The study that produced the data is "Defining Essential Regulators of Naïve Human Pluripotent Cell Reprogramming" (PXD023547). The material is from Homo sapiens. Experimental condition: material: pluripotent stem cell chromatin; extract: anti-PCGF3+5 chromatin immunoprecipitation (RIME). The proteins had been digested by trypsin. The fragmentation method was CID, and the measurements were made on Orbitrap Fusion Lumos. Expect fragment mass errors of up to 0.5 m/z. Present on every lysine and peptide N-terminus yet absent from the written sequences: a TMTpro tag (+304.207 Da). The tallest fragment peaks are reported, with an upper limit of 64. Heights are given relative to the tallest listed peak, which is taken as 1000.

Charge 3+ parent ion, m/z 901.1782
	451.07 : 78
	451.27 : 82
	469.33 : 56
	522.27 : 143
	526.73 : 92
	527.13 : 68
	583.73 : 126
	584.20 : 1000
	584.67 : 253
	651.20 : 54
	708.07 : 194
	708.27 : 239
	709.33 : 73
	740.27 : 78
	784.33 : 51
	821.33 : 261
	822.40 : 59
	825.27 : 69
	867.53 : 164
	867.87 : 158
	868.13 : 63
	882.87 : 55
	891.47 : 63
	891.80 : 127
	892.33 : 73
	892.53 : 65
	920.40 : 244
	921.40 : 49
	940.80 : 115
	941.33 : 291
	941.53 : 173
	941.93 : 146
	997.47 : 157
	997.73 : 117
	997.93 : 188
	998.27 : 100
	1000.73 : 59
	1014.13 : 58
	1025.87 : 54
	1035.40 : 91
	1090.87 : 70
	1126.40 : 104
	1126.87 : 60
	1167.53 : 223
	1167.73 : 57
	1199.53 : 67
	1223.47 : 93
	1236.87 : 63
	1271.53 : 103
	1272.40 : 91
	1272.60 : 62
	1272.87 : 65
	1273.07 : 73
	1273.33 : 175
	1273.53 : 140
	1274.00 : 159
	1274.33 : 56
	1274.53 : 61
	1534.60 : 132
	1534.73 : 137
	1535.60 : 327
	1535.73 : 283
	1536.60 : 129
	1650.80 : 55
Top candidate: SLKDDPSQSTNVLGEAK, probability 99%
Monoisotopic mass: 2700.5116 Da; Taxon: Staphylococcus aureus; Observed mass: 2700.513 Da; Order taken from the database: S1-K3, P6-Q8, T10-N11
Annotated peaks:
	451.07 : 78 n/a
	451.27 : 82 y1
	469.33 : 56 b3++
	522.27 : 143 y2
	526.73 : 92 b4++
	527.13 : 68 n/a
	583.73 : 126 n/a
	584.20 : 1000 b5++
	584.67 : 253 n/a
	651.20 : 54 y3
	708.07 : 194 n/a
	708.27 : 239 y4
	709.33 : 73 y4 13C
	740.27 : 78 b8++
	784.33 : 51 b9++
	821.33 : 261 y5
	822.40 : 59 y5 13C
	825.27 : 69 n/a
	867.53 : 164 n/a
	867.87 : 158 n/a
	868.13 : 63 n/a
	882.87 : 55 n/a
	891.47 : 63 n/a
	891.80 : 127 b11++
	892.33 : 73 n/a
	892.53 : 65 n/a
	920.40 : 244 y6
	921.40 : 49 y6 13C
	940.80 : 115 n/a
	941.33 : 291 b12++
	941.53 : 173 n/a
	941.93 : 146 n/a
	997.47 : 157 n/a
	997.73 : 117 n/a
	997.93 : 188 b13++
	998.27 : 100 n/a
	1000.73 : 59 n/a
	1014.13 : 58 n/a
	1025.87 : 54 b14++
	1035.40 : 91 b4-NH3
	1090.87 : 70 n/a
	1126.40 : 104 b16++
	1126.87 : 60 n/a
	1167.53 : 223 b5
	1167.73 : 57 n/a
	1199.53 : 67 n/a
	1223.47 : 93 n/a
	1236.87 : 63 n/a
	1271.53 : 103 n/a
	1272.40 : 91 n/a
	1272.60 : 62 n/a
	1272.87 : 65 n/a
	1273.07 : 73 n/a
	1273.33 : 175 n/a
	1273.53 : 140 n/a
	1274.00 : 159 n/a
	1274.33 : 56 n/a
	1274.53 : 61 n/a
	1534.60 : 132 n/a
	1534.73 : 137 y12
	1535.60 : 327 n/a
	1535.73 : 283 n/a
	1536.60 : 129 n/a
	1650.80 : 55 b10-NH3